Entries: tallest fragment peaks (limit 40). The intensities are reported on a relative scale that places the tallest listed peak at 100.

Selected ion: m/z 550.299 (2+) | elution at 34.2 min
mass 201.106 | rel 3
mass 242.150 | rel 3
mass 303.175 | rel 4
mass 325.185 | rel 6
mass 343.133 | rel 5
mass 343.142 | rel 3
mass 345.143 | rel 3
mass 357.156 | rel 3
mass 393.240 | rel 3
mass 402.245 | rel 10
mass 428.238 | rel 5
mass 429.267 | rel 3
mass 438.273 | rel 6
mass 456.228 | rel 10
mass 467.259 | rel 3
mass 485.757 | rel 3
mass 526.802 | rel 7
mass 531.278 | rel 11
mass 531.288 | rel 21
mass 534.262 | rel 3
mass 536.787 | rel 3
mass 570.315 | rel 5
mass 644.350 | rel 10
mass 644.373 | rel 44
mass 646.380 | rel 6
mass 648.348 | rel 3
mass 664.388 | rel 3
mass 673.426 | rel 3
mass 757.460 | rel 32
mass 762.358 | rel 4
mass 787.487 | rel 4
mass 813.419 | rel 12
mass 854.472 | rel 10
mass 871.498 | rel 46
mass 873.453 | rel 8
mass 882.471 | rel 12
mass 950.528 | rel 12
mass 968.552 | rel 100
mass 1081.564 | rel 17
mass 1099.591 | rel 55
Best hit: MPNLIEVQR - very high, 99%
Mods: none
Chemical formula: C47H82N14O14S
Calculated mass: 1098.5856 Da
Explained intensity: 69%
Backbone bonds with an ion: 7 of 8
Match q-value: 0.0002
Species: Caulobacter vibrioides
Measured neutral mass: 1098.583 Da
Stretches of unproven order: Q8-R9
Peak identities:
mass 201.106 | rel 3 | id a2
mass 242.150 | rel 3 | id ?
mass 303.175 | rel 4 | id y2
mass 325.185 | rel 6 | id internal PNL
mass 343.133 | rel 5 | id ?
mass 343.142 | rel 3 | id b3
mass 345.143 | rel 3 | id ?
mass 357.156 | rel 3 | id ?
mass 393.240 | rel 3 | id ?
mass 402.245 | rel 10 | id y3
mass 428.238 | rel 5 | id ?
mass 429.267 | rel 3 | id ?
mass 438.273 | rel 6 | id internal PNLI
mass 456.228 | rel 10 | id b4
mass 467.259 | rel 3 | id ?
mass 485.757 | rel 3 | id ?
mass 526.802 | rel 7 | id ?
mass 531.278 | rel 11 | id ?
mass 531.288 | rel 21 | id y4
mass 534.262 | rel 3 | id ?
mass 536.787 | rel 3 | id ?
mass 570.315 | rel 5 | id ?
mass 644.350 | rel 10 | id ?
mass 644.373 | rel 44 | id y5
mass 646.380 | rel 6 | id ?
mass 648.348 | rel 3 | id ?
mass 664.388 | rel 3 | id ?
mass 673.426 | rel 3 | id ?
mass 757.460 | rel 32 | id y6
mass 762.358 | rel 4 | id ?
mass 787.487 | rel 4 | id ?
mass 813.419 | rel 12 | id ?
mass 854.472 | rel 10 | id y7-NH3
mass 871.498 | rel 46 | id y7
mass 873.453 | rel 8 | id ?
mass 882.471 | rel 12 | id ?
mass 950.528 | rel 12 | id ?
mass 968.552 | rel 100 | id y8
mass 1081.564 | rel 17 | id ?
mass 1099.591 | rel 55 | id precursor

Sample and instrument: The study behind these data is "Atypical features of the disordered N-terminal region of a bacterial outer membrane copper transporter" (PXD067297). Derived from Caulobacter vibrioides NA1000. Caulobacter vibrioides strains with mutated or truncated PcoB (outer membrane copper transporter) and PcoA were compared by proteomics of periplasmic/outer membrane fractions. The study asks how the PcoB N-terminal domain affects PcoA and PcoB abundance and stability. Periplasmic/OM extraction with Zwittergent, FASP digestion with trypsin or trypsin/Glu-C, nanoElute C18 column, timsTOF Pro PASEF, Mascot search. The sample: strain: NA1000; medium: PYE. Proteins were cut into peptides with trypsin. These spectra were measured on timsTOF Pro.